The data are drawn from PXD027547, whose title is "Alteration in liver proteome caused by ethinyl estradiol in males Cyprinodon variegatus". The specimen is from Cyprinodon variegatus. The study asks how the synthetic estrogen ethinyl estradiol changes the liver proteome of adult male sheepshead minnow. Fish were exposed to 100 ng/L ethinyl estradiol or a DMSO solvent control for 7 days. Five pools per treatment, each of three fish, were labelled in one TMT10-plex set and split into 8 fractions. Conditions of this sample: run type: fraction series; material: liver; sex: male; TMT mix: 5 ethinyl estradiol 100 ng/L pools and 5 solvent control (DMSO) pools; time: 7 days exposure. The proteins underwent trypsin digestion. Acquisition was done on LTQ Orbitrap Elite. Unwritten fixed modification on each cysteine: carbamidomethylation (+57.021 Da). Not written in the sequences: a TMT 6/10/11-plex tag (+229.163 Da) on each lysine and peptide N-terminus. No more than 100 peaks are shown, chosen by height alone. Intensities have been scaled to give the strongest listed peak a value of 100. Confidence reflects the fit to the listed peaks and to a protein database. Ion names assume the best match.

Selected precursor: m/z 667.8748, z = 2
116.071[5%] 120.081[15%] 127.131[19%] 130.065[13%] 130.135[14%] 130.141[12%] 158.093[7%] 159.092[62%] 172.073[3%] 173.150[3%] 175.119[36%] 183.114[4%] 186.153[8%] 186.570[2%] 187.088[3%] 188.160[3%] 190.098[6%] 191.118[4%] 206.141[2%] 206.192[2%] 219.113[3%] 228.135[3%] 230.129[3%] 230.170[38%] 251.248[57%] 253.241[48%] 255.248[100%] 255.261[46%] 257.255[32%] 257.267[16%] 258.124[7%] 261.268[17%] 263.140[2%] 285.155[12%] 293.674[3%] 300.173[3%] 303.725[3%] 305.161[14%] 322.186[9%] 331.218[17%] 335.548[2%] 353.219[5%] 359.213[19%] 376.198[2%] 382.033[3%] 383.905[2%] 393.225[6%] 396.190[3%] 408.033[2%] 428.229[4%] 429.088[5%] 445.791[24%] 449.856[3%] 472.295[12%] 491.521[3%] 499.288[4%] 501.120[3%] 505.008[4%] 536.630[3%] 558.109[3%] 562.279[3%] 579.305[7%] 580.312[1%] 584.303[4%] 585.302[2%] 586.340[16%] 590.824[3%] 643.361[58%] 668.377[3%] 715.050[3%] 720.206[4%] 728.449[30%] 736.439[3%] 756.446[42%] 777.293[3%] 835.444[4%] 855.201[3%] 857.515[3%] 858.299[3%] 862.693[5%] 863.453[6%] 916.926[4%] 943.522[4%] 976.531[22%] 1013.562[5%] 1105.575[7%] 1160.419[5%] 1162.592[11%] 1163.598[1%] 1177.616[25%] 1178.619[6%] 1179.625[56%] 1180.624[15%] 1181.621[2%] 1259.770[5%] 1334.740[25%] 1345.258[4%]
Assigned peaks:
mz,ion
120.081,imm F
127.131,reporter
130.135,reporter
130.141,reporter
158.093,y1-NH3
159.092,imm W
175.119,y1
230.170,whole tag
285.155,internal-LNG
305.161,y2-NH3
322.186,y2
331.218,a1
359.213,b1
376.198,y3-NH3
393.225,y3
428.229,internal-GLWA
472.295,b2
562.279,y4-NH3
579.305,y4
580.312,y4 isotope
586.340,b3
643.361,b4
728.449,a5
756.446,b5
863.453,y7
976.531,y8
1013.562,b7
1334.740,parent
Matches:
1. ELNGLWAFR 0.99
Theoretical neutral mass: 1333.7346 Da
Share of listed intensity explained: 44%
Taxon: Cyprinodon variegatus
Measured neutral mass: 1333.735 Da